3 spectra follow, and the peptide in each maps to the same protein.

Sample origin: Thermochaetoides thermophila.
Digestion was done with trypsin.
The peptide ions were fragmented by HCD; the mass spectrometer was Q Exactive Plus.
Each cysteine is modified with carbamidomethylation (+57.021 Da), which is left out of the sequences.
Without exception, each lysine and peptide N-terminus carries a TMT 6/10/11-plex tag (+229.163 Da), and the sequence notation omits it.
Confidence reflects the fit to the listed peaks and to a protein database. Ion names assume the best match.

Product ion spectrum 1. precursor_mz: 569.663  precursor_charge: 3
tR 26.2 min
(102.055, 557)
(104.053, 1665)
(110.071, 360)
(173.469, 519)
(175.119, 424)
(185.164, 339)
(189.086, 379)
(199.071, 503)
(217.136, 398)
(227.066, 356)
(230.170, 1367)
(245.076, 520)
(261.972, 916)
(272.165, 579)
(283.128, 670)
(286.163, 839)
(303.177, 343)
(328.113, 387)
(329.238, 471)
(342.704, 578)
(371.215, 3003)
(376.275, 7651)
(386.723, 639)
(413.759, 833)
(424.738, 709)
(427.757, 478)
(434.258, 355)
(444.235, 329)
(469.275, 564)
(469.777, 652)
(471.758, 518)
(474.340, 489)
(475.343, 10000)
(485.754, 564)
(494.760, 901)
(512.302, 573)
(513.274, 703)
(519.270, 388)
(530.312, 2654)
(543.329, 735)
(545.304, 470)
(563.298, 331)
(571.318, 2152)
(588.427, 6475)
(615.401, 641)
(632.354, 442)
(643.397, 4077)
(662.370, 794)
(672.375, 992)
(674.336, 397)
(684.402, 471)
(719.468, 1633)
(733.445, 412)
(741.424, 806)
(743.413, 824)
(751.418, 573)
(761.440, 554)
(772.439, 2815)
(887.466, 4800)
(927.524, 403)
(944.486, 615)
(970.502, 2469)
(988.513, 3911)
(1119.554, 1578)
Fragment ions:
376.275 y1
475.343 y2
588.427 y3
719.468 y4
329.238 b1
530.312 b4
643.397 b5
772.439 b6
887.466 b7
988.513 b8
1119.554 b9
512.302 b4-H2O
970.502 b8-H2O
615.401 a5
227.066 int(ED-H2O)
245.076 int(ED)
102.055 Imm-E
104.053 Imm-M
230.170 tag ion
Rank 1: VGGSLEDTMLVK, probability 99%

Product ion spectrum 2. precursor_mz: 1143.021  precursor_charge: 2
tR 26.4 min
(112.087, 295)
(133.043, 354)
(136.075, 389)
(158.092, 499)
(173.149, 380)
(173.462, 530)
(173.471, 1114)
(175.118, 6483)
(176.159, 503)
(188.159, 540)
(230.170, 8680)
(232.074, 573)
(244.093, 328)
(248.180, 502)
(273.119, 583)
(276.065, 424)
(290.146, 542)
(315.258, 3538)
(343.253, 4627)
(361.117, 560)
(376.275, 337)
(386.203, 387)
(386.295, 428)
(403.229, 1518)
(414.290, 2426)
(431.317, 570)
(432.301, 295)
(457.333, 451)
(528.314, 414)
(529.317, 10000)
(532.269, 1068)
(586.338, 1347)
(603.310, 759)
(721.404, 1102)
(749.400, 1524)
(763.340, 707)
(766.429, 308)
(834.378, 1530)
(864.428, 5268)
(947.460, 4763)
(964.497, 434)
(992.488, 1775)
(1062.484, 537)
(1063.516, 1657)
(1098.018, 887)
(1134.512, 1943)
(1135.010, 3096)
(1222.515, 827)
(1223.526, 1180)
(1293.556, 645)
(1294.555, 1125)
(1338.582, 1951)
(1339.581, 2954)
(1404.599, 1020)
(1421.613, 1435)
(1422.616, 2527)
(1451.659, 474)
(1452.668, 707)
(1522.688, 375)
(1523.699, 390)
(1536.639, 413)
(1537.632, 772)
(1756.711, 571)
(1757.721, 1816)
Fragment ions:
175.118 y1
290.146 y2
403.229 y3
532.269 y4
603.310 y5
763.340 y6
834.378 y7
947.460 y8
1062.484 y9
1222.515 y10
1293.556 y11
1421.613 y12
1536.639 y13
1756.711 y15
343.253 b1
414.290 b2
529.317 b3
586.338 b4
749.400 b5
864.428 b6
992.488 b7
1063.516 b8
1338.582 b10
1451.659 b11
1522.688 b12
158.092 y1-NH3
273.119 y2-NH3
386.203 y3-NH3
315.258 a1
386.295 a2
721.404 a5
964.497 a7
1134.512 parent-NH3++
232.074 int(AC)
244.093 int(DQ)
276.065 int(CD)
361.117 int(CAE)
112.087 Imm-R-NH3
133.043 Imm-C(cam)
136.075 Imm-Y
230.170 tag ion
1135.010 parent-NH3++ isotope
1223.526 y10 isotope
1339.581 b10 isotope
1452.668 b11 isotope
1523.699 b12 isotope
Rank 1: IADGYDQACDIACAELDR, probability 99%

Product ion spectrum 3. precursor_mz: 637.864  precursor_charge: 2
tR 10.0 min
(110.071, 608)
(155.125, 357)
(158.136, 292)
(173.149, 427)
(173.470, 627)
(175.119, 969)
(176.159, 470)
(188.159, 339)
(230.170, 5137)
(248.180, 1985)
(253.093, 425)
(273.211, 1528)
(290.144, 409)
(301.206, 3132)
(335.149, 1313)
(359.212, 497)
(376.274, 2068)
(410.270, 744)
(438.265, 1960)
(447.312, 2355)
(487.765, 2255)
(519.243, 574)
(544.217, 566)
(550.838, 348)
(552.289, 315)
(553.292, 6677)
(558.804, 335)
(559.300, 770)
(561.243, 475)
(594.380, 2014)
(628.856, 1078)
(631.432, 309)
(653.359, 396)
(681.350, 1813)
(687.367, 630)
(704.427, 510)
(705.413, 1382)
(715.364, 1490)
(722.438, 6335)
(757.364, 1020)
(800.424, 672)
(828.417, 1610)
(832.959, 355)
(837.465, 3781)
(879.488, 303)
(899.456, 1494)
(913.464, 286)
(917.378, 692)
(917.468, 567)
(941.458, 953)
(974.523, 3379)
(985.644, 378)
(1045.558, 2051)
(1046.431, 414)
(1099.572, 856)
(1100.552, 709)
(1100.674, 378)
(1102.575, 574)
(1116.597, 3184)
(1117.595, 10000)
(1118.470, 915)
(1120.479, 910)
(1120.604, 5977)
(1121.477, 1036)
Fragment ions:
376.274 y1
447.312 y2
594.380 y3
722.438 y4
837.465 y5
974.523 y6
487.765 y6++
301.206 b1
438.265 b2
553.292 b3
681.350 b4
828.417 b5
899.456 b6
704.427 y4-H2O
705.413 y4-NH3
273.211 a1
410.270 a2
653.359 a4
800.424 a5
628.856 parent-H2O++
253.093 int(HD)
110.071 Imm-H
230.170 tag ion
Rank 1: AHDQFAK, probability 99%

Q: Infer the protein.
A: T-complex protein 1 subunit epsilon (CTHT_0044220, G0S918, Chaetomium thermophilum).

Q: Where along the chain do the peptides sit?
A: IADGYDQACDIACAELDR (139-156), AHDQFAK (187-193), VGGSLEDTMLVK (221-232).

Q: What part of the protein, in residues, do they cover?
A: Residues covered: 37; residues in the protein: 551; coverage: 7%.